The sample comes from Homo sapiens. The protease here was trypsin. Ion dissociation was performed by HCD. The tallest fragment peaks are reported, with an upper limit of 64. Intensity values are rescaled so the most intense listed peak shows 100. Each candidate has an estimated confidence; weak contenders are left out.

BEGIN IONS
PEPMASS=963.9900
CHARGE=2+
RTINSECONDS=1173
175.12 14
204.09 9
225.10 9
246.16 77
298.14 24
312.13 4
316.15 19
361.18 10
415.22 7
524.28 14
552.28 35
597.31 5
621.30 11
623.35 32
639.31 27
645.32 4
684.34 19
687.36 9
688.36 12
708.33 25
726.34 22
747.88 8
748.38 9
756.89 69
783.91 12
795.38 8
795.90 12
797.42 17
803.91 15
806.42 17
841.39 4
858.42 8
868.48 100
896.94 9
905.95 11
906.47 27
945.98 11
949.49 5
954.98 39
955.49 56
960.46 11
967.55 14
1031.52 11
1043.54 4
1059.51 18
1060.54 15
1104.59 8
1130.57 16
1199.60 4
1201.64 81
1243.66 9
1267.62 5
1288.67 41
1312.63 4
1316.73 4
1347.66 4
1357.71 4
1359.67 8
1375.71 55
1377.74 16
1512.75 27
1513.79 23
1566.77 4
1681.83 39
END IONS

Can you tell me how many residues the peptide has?
It has 18 residues.

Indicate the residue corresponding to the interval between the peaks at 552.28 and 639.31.
Subtraction gives 87.03, which matches the residue mass of serine (S) (87.03).

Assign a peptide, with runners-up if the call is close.
DSLVHSSPHVALSHVDAR
Confidence: 99%
Competing matches: -

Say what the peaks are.
175.12 -> y1, 246.16 -> y2, 361.18 -> y3, 597.31 -> y5, 684.34 -> y6, 797.42 -> y7, 1104.59 -> y10, 1201.64 -> y11, 1288.67 -> y12, 1375.71 -> y13, 688.36 -> y13++, 1512.75 -> y14, 756.89 -> y14++, 806.42 -> y15++, 906.47 -> y17++, 316.15 -> b3, 415.22 -> b4, 552.28 -> b5, 639.31 -> b6, 726.34 -> b7, 960.46 -> b9, 1059.51 -> b10, 1130.57 -> b11, 1243.66 -> b12, 1566.77 -> b15, 783.91 -> b15++, 1681.83 -> b16, 1357.71 -> y13-H2O, 747.88 -> y14-H2O++, 748.38 -> y14-NH3++, 298.14 -> b3-H2O, 621.30 -> b6-H2O, 708.33 -> b7-H2O, 524.28 -> a5, 1031.52 -> a10, 954.98 -> precursor-H2O++, 955.49 -> precursor-NH3++, 225.10 -> internal-HS, 312.13 -> internal-HSS

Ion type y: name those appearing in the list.
y1, y2, y3, y5, y6, y7, y10, y11, y12, y13, y14, y15 and y17.

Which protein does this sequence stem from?
Prostaglandin F2 receptor negative regulator (PTGFRN, Q9P2B2), residues 337 to 354.